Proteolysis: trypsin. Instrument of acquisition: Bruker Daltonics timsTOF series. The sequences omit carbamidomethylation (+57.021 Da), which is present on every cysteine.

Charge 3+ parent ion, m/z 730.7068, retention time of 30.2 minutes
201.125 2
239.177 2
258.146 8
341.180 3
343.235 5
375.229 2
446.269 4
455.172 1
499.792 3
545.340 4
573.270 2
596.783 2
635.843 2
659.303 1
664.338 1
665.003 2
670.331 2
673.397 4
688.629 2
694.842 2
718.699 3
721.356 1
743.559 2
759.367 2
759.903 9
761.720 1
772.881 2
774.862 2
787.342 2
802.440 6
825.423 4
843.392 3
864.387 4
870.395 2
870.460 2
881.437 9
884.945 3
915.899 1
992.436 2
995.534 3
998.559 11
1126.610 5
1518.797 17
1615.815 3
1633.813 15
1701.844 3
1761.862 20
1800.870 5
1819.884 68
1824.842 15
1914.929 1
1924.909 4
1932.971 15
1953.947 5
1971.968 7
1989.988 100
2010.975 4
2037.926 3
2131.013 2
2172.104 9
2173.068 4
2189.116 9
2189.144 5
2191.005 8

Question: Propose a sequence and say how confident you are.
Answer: SIGLGEDGPTHQPVEQVASLR
Probability: 99%

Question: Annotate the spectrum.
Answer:
201.125,b(2)
258.146,b(3)
375.229,y(3)
446.269,y(4)
545.340,y(5)
596.783,b(12)^2
673.397,y(6)
694.842,b(14)^2
759.367,b(15)^2
759.903,y(14)^2
802.440,y(7)
998.559,y(9)
1126.610,y(10)
1518.797,y(14)
1615.815,y(15)-H2O
1633.813,y(15)
1819.884,y(17)
1932.971,y(18)
1971.968,y(19)-H2O
1989.988,y(19)